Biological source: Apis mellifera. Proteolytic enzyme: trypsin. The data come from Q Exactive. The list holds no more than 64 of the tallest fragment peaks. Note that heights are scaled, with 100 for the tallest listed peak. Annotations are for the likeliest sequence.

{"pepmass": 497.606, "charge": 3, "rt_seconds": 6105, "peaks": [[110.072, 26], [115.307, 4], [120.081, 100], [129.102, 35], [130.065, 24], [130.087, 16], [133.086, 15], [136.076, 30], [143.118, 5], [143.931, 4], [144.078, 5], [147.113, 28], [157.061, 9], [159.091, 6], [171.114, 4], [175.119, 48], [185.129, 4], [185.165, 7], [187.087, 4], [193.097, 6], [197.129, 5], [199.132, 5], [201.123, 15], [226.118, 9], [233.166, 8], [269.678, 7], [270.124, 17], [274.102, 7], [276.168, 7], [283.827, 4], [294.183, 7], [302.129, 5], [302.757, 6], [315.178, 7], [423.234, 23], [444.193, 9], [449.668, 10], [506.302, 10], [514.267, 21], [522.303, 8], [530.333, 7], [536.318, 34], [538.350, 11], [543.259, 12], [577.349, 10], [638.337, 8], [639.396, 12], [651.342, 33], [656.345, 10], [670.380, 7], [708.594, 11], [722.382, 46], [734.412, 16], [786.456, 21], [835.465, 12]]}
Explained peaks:
ion	m/z
y1+ +R	175.119
y2+ +T	276.168
y3+ +F	423.234
y4+ +L	536.318
y5+ +D	651.342
y6+ +A	722.382
y7+ +L	835.465
b2+ +VP	197.129
b6+	543.259
b7+ +I	656.345
b7-H2O+	638.337
int(LA)	185.129
int(PGA)	226.118
int(PGASM)	444.193
F immonium	120.081
Top hit: VPGASMILADLFTR 0.99
PTMs: none | Chemical formula: C67H111N17O19S | Theoretical neutral mass: 1489.7963 Da | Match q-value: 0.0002 | Organism: Apis mellifera